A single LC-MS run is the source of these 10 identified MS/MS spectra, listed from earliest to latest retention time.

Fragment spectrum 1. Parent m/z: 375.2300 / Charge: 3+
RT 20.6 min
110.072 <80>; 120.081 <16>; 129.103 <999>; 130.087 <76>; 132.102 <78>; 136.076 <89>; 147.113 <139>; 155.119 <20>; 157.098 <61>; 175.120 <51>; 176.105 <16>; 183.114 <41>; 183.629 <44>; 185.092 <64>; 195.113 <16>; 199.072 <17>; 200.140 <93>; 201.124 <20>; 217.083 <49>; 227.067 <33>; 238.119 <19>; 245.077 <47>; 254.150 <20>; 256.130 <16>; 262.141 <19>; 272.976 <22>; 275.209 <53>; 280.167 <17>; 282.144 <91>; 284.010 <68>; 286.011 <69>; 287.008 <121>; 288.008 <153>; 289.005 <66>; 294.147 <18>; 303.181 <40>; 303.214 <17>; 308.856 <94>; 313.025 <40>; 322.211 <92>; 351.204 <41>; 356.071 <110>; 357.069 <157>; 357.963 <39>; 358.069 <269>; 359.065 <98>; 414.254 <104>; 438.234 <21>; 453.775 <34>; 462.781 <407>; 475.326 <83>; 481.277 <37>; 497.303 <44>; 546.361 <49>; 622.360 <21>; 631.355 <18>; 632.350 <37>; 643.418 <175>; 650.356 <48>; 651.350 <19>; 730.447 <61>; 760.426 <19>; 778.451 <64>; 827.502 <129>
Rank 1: AKPPSPASIKK
Conf.: 90%
Elemental formula: C51H90N14O14
Interpreted peaks: {"y1": 147.113, "y2": 275.209, "y4": 475.326, "y5": 546.361, "y6": 643.418, "y6++": 322.211, "y7": 730.447, "y8": 827.502, "y8++": 414.254, "y9++": 462.781, "y9+++": 308.856, "b2": 200.140, "b5": 481.277, "y1-H2O": 129.103, "y1-NH3": 130.087, "y9-H2O++": 453.775, "b2-NH3": 183.114, "b3-NH3": 280.167, "b7-H2O": 631.355, "internal SPA-H2O": 238.119, "internal SPA": 256.130, "internal PPS": 282.144}

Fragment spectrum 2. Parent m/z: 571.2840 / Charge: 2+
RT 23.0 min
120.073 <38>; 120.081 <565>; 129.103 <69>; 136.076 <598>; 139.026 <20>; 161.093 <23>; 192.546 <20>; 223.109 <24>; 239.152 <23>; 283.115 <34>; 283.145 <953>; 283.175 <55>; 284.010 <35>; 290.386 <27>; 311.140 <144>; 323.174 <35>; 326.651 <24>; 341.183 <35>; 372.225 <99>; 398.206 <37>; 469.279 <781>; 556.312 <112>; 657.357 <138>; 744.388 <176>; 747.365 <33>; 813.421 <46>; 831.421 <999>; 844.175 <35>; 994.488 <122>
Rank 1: FYSSTSPPQK
Conf.: 99%
Elemental formula: C52H76N12O17
Interpreted peaks: {"y3": 372.225, "y4": 469.279, "y5": 556.312, "y6": 657.357, "y7": 744.388, "y8": 831.421, "y9": 994.488, "b2": 311.140, "y1-H2O": 129.103, "y8-H2O": 813.421, "a2": 283.145, "internal PPQ": 323.174, "imm. F": 120.081, "imm. Y": 136.076}

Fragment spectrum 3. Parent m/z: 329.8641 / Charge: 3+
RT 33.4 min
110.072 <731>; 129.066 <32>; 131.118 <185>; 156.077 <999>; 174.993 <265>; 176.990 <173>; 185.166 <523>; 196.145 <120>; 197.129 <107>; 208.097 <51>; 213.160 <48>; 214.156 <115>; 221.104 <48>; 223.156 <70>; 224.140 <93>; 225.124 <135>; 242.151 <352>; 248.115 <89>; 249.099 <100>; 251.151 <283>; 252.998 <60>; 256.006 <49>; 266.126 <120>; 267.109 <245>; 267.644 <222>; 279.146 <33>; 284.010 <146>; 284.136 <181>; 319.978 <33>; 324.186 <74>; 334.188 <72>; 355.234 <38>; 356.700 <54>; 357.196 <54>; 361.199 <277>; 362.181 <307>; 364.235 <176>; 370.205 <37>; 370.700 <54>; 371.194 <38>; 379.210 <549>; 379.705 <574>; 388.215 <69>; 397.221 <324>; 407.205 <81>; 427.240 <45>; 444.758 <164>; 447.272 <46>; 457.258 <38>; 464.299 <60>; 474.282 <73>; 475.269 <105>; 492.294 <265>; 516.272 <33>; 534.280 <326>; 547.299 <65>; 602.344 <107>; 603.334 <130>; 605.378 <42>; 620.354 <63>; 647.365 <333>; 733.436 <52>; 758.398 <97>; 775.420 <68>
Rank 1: VIQLHLQH
Conf.: 99%
Elemental formula: C45H74N14O11
Interpreted peaks: {"y1": 156.077, "y2": 284.136, "y3": 397.221, "y4": 534.280, "y4++": 267.644, "y5": 647.365, "y5++": 324.186, "y6": 775.420, "y6++": 388.215, "y7++": 444.758, "b2": 213.160, "y2-H2O": 266.126, "y2-NH3": 267.109, "y3-H2O": 379.210, "y4-H2O": 516.272, "y6-NH3": 758.398, "y6-NH3++": 379.705, "a2": 185.166, "internal IQ-CO": 214.156, "internal LH-CO": 223.156, "internal IQ": 242.151, "internal LH": 251.151, "internal IQL": 355.234, "internal LHL": 364.235, "internal IQLH": 492.294, "imm. H": 110.072}

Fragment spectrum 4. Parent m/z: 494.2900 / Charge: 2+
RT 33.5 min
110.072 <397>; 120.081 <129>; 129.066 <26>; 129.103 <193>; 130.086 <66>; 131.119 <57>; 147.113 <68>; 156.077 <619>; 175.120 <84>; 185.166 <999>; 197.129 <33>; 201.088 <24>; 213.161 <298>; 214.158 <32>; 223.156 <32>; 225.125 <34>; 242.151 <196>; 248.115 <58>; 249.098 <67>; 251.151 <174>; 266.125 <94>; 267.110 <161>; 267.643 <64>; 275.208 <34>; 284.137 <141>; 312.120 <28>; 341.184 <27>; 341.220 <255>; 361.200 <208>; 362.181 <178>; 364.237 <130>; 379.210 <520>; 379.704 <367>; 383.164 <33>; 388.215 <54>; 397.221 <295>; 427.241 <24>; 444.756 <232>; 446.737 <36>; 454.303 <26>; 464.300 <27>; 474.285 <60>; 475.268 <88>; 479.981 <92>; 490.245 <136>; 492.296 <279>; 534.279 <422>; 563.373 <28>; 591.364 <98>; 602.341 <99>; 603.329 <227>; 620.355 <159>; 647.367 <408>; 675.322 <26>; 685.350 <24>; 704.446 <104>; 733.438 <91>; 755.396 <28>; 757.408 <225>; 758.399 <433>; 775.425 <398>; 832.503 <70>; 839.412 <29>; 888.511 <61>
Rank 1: VIQLHLQH
Conf.: 90%
Elemental formula: C45H74N14O11
Interpreted peaks: {"y1": 156.077, "y2": 284.137, "y3": 397.221, "y4": 534.279, "y4++": 267.643, "y5": 647.367, "y6": 775.425, "y6++": 388.215, "y7": 888.511, "y7++": 444.756, "b2": 213.161, "b3": 341.220, "b4": 454.303, "b5": 591.364, "b6": 704.446, "b7": 832.503, "y2-H2O": 266.125, "y2-NH3": 267.110, "y3-H2O": 379.210, "y6-NH3": 758.399, "y6-NH3++": 379.704, "a2": 185.166, "a5": 563.373, "internal IQ-CO": 214.158, "internal LH-CO": 223.156, "internal IQ": 242.151, "internal LH": 251.151, "internal LHL": 364.237, "internal IQLH": 492.296, "imm. H": 110.072}

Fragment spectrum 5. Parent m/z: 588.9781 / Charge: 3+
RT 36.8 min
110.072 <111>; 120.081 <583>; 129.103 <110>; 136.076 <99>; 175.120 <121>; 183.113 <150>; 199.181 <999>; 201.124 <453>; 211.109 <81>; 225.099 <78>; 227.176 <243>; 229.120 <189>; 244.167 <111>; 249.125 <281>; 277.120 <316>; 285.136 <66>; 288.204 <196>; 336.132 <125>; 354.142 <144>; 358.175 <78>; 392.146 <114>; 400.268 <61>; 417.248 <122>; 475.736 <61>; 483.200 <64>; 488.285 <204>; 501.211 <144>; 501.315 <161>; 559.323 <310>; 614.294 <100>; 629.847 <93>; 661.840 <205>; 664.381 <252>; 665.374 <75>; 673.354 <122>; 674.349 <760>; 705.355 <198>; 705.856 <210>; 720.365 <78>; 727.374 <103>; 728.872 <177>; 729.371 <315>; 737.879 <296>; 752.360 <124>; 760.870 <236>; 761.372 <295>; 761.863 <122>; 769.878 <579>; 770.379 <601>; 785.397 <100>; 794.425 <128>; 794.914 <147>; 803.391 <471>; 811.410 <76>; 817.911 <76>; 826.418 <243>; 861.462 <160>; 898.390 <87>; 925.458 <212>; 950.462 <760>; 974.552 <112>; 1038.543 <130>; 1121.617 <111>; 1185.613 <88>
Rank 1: LIESHFINM[Oxidation]YTRPK
Conf.: 99%
Elemental formula: C80H125N21O22S
Interpreted peaks: {"y2": 244.167, "y3": 400.268, "y4": 501.315, "y5": 664.381, "y6": 811.410, "y7": 925.458, "y8": 1038.543, "y9": 1185.613, "y10++": 661.840, "y11++": 705.355, "y12++": 769.878, "y13++": 826.418, "b2": 227.176, "b6": 727.374, "y1-H2O": 129.103, "y7-CH4SO": 861.462, "y8-CH4SO": 974.552, "y9-CH4SO": 1121.617, "y11-CH4SO++": 673.354, "y12-CH4SO++": 737.879, "y12-H2O++": 760.870, "y13-CH4SO++": 794.425, "y13-NH3++": 817.911, "a2": 199.181, "internal ESH-H2O": 336.132, "internal ESH": 354.142, "internal ESHF": 501.211, "imm. H": 110.072, "imm. F": 120.081, "imm. Y": 136.076, "y11++ iso1": 705.856, "y12-H2O++ iso1": 761.372, "y12++ iso1": 770.379}

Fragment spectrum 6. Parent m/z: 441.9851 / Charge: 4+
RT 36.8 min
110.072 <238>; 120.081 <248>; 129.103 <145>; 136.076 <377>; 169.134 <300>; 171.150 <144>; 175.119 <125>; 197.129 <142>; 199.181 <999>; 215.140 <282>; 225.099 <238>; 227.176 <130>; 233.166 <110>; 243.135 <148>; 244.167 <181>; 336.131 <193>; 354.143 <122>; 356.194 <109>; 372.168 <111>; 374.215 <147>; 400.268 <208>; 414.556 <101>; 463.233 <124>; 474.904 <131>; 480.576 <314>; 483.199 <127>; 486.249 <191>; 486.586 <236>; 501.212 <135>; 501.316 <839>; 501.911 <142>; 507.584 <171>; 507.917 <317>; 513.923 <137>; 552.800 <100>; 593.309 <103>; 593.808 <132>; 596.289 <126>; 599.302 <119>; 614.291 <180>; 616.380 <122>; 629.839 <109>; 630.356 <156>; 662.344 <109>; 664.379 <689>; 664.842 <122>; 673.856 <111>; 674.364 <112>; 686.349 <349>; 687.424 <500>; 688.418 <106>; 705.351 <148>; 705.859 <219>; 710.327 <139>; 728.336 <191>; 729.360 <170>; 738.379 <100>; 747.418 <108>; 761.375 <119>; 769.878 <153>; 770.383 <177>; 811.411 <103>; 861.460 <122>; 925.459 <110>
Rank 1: LIESHFINM[Oxidation]YTRPK
Conf.: 99%
Elemental formula: C80H125N21O22S
Interpreted peaks: {"y2": 244.167, "y3": 400.268, "y4": 501.316, "y5": 664.379, "y6": 811.411, "y7": 925.459, "y7++": 463.233, "y9++": 593.309, "y11++": 705.351, "y12++": 769.878, "b2": 227.176, "b12++": 761.375, "y1-H2O": 129.103, "y6-CH4SO": 747.418, "y7-CH4SO": 861.460, "a2": 199.181, "internal ESH-H2O": 336.131, "internal ESH": 354.143, "internal SHF": 372.168, "internal ESHF": 501.212, "imm. H": 110.072, "imm. F": 120.081, "imm. Y": 136.076, "y9++ iso1": 593.808, "y11++ iso1": 705.859, "y12++ iso1": 770.383}

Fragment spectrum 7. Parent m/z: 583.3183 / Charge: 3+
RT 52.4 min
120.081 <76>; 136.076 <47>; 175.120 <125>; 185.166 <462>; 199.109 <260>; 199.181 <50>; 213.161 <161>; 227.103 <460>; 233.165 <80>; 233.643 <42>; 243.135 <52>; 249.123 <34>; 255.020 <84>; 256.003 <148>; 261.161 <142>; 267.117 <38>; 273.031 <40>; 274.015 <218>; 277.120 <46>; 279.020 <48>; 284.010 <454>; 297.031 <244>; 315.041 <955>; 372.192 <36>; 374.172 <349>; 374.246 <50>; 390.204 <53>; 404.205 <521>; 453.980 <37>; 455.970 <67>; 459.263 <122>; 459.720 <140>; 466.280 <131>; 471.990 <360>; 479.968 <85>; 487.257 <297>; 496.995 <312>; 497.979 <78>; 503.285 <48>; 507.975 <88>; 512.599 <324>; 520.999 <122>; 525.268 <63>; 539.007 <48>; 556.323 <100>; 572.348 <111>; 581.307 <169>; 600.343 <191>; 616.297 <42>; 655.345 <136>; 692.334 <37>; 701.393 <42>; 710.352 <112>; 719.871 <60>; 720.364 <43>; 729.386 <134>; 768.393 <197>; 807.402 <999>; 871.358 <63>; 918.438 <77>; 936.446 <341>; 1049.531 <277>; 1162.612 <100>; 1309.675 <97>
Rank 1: VLPEFLLEPEDYKR
Conf.: 99%
Elemental formula: C82H126N18O24
Interpreted peaks: {"y1": 175.120, "y3": 466.280, "y3++": 233.643, "y4": 581.307, "y5": 710.352, "y6": 807.402, "y6++": 404.205, "y7": 936.446, "y8": 1049.531, "y8++": 525.268, "y9": 1162.612, "y10": 1309.675, "y10++": 655.345, "y11++": 719.871, "y12++": 768.393, "y12+++": 512.599, "b2": 213.161, "y5-H2O": 692.334, "y7-H2O": 918.438, "y7-H2O++": 459.720, "a2": 185.166, "internal EFL-H2O": 372.192, "internal PEF": 374.172, "internal FLL": 374.246, "internal EFL": 390.204, "internal LPEF": 487.257, "internal EFLL": 503.285, "internal PEFLL": 600.343, "internal PEFLLE": 729.386, "imm. F": 120.081, "imm. Y": 136.076}

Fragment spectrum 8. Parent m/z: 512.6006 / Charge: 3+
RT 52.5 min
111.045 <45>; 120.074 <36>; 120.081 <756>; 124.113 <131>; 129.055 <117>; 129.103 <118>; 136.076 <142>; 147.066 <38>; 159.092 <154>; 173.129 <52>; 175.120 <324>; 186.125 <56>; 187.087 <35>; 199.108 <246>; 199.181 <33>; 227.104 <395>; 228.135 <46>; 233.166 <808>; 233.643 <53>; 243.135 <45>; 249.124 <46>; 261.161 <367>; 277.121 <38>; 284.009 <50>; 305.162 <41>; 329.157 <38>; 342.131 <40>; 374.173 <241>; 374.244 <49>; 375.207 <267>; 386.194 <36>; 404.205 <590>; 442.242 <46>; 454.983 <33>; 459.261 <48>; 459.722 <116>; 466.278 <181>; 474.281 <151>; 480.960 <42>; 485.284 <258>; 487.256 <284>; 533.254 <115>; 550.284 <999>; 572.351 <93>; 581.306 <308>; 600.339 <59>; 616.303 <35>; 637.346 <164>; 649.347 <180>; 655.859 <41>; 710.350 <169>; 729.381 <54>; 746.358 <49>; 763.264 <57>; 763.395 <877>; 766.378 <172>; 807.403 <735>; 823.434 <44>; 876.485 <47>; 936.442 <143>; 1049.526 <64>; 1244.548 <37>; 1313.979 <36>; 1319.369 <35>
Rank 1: PEFLLEPEDYKR
Conf.: 99%
Elemental formula: C71H106N16O22
Interpreted peaks: {"y1": 175.120, "y3": 466.278, "y3++": 233.643, "y4": 581.306, "y5": 710.350, "y6": 807.403, "y6++": 404.205, "y7": 936.442, "y8": 1049.526, "b2": 227.104, "b3": 374.173, "b4": 487.256, "b5": 600.339, "b6": 729.381, "y7-H2O++": 459.722, "a2": 199.108, "a4": 459.261, "internal FL-CO": 233.166, "internal LE": 243.135, "internal EF-CO": 249.124, "internal FL": 261.161, "internal EF": 277.121, "internal PED": 342.131, "internal FLL": 374.244, "imm. F": 120.081, "imm. Y": 136.076}

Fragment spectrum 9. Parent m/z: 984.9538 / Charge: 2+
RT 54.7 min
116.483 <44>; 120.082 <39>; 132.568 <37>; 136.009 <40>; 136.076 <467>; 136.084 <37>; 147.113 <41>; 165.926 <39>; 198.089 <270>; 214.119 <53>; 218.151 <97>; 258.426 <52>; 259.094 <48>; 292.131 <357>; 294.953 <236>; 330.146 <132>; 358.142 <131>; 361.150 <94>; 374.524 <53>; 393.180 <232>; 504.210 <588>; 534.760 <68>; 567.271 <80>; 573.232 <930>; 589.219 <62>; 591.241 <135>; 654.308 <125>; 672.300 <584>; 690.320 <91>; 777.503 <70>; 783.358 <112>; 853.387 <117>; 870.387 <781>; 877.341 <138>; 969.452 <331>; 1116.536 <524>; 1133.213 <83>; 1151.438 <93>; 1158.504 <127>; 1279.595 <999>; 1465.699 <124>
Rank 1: [Gln->pyro-Glu]-QTYQSVYFVSESFSDAK
Conf.: 99%
Elemental formula: C90H125N19O31
Interpreted peaks: {"y1": 147.113, "y2": 218.151, "y5": 567.271, "y6": 654.308, "y7": 783.358, "y8": 870.387, "y9": 969.452, "y10": 1116.536, "y11": 1279.595, "y13": 1465.699, "b4": 504.210, "b5": 591.241, "b6": 690.320, "b7": 853.387, "b3-H2O": 358.142, "b5-H2O": 573.232, "b6-H2O": 672.300, "internal YQ": 292.131, "internal TYQ": 393.180, "imm. F": 120.082, "imm. Y": 136.076}

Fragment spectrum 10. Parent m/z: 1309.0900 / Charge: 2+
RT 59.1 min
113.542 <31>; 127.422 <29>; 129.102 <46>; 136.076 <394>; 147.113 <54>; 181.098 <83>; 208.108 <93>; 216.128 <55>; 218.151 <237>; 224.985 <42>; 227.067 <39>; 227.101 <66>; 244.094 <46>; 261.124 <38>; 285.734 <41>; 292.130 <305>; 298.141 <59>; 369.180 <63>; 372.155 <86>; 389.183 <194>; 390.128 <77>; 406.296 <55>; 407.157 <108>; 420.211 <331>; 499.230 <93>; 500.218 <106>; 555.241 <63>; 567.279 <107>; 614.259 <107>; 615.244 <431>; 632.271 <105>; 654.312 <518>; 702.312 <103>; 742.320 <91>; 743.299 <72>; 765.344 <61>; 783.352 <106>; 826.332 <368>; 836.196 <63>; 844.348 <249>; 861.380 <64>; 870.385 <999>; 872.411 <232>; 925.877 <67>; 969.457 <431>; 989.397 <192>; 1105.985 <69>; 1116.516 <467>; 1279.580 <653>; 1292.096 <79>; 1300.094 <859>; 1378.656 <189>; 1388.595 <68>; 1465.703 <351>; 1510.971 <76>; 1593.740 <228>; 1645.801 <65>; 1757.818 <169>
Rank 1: QPYQDQTYQSVYFVSESFSDAK
Conf.: 90%
Elemental formula: C118H165N27O41
Interpreted peaks: {"y1": 147.113, "y2": 218.151, "y4": 420.211, "y5": 567.279, "y6": 654.312, "y7": 783.352, "y8": 870.385, "y9": 969.457, "y10": 1116.516, "y11": 1279.580, "y12": 1378.656, "y13": 1465.703, "y14": 1593.740, "b3": 389.183, "b5": 632.271, "b7": 861.380, "y1-H2O": 129.102, "y7-H2O": 765.344, "y19-H2O++": 1105.985, "b2-H2O": 208.108, "b3-NH3": 372.155, "b4-H2O": 499.230, "b4-NH3": 500.218, "b5-H2O": 614.259, "b5-NH3": 615.244, "b6-H2O": 742.320, "b6-NH3": 743.299, "b7-NH3": 844.348, "parent-H2O++": 1300.094, "internal QD": 244.094, "internal PY": 261.124, "internal YQ": 292.130, "internal YQD": 407.157, "imm. Y": 136.076}

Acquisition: Sample origin: Homo sapiens. The peptide ions were fragmented by HCD.